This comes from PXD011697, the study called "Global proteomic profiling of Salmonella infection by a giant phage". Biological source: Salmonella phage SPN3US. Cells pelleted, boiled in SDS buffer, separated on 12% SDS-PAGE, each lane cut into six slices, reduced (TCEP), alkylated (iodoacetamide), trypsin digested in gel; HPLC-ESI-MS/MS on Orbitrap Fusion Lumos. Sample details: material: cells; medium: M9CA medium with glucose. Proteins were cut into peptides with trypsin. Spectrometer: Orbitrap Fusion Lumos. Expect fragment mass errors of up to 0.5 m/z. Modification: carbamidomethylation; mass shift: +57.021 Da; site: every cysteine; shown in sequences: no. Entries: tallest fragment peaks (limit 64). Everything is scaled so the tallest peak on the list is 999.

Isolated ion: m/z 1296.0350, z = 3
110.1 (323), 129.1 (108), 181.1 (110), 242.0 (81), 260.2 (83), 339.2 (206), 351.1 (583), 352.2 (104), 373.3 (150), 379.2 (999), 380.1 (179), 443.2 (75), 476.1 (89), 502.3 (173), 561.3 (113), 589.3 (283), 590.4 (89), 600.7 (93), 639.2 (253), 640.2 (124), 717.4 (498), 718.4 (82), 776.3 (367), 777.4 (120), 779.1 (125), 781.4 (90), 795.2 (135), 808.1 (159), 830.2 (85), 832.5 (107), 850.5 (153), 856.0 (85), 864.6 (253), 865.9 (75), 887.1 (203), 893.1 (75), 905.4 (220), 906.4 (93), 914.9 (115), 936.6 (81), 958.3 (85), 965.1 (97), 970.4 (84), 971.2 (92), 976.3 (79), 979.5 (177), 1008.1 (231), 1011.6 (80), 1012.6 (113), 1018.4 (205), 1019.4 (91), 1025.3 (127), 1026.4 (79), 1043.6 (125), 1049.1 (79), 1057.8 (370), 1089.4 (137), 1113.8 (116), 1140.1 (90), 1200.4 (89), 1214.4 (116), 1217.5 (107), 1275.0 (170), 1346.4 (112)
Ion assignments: immonium H (110.1), y1-18 (129.1), y2 (260.2), a4 (351.1), y3 (373.3), b4 (379.2), b4+i (380.1), b5 (476.1), y4 (502.3), b6 (589.3), b6+i (590.4), y5 (639.2), y5+i (640.2), b7 (717.4), b7+i (718.4), y6 (776.3), y6+i (777.4), b16^2 (808.1), b17^2 (864.6), y15^2 (887.1), y7 (905.4), y7+i (906.4), b18^2 (914.9), y16^2 (936.6), y17^2 (965.1), b19-18^2 (970.4), b19^2 (979.5), b20^2 (1008.1), b10 (1012.6), y8 (1018.4), y8+i (1019.4), b21^2 (1057.8), y9 (1089.4), b24^2 (1214.4), y10 (1217.5)
Hits:
- GLAHPLKPVVM[+15.9949]LGNNGLTEGVLAEIEQALEHHELIK 99%
PTMs: oxidation on M11 | Molecular formula: C173H285N47O52S | Monoisotopic mass: 3885.0822 Da | Bond coverage: 21 of 35 | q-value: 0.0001 | Neutral mass: 3885.083 Da | Residues the ladder does not order: G1-H4, P8-V10, M11-G16, L22-E24, I25-E26, I35-K36